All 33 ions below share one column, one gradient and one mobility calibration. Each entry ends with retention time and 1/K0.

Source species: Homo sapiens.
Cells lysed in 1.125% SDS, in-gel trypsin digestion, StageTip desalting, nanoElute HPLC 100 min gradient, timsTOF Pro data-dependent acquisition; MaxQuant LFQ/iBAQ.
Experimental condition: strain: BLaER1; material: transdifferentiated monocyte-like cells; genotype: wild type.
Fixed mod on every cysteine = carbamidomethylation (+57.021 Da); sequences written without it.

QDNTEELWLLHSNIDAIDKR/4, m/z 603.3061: 72.4 min, 1/K0 0.863
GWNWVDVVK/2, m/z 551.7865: 74.1 min, 1/K0 0.859
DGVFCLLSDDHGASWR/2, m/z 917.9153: 76.9 min, 1/K0 1.120
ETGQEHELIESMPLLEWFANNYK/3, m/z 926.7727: 93.5 min, 1/K0 0.995
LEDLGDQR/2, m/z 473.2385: 13.7 min, 1/K0 0.808
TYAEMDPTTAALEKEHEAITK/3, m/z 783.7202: 50.4 min, 1/K0 0.965
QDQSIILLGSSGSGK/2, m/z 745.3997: 50.7 min, 1/K0 1.006
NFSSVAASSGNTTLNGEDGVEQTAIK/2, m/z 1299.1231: 55.8 min, 1/K0 1.303
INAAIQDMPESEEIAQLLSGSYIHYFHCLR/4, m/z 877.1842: 91.3 min, 1/K0 1.031
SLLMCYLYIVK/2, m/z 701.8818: 85.7 min, 1/K0 0.990
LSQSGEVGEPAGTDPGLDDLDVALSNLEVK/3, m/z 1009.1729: 88.7 min, 1/K0 1.145
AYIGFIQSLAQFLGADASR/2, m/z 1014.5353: 95.2 min, 1/K0 1.192
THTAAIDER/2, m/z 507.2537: 4.3 min, 1/K0 0.844
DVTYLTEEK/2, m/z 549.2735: 30.8 min, 1/K0 0.868
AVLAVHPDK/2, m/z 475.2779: 11.5 min, 1/K0 0.829
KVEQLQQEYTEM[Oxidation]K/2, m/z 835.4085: 17.4 min, 1/K0 1.066
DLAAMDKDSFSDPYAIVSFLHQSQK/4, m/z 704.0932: 86.0 min, 1/K0 0.932
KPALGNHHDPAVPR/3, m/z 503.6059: 7.5 min, 1/K0 0.790
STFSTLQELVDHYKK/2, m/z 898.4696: 71.7 min, 1/K0 1.175
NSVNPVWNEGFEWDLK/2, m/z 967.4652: 82.6 min, 1/K0 1.124
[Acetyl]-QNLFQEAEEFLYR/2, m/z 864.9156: 91.8 min, 1/K0 1.080
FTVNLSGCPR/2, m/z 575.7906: 43.1 min, 1/K0 0.883
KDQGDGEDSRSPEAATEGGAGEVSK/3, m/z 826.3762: 11.2 min, 1/K0 0.941
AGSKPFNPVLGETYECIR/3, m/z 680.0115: 57.7 min, 1/K0 0.892
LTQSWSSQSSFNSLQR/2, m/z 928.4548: 50.9 min, 1/K0 1.103
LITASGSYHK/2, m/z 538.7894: 9.2 min, 1/K0 0.896
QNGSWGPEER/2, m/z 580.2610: 14.7 min, 1/K0 0.870
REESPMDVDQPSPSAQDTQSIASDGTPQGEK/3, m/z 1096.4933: 42.6 min, 1/K0 1.033
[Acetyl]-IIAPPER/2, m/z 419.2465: 45.6 min, 1/K0 0.835
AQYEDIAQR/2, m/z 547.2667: 16.3 min, 1/K0 0.863
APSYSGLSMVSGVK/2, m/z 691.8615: 53.5 min, 1/K0 0.978
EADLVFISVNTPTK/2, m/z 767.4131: 71.5 min, 1/K0 1.027
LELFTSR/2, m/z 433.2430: 43.4 min, 1/K0 0.784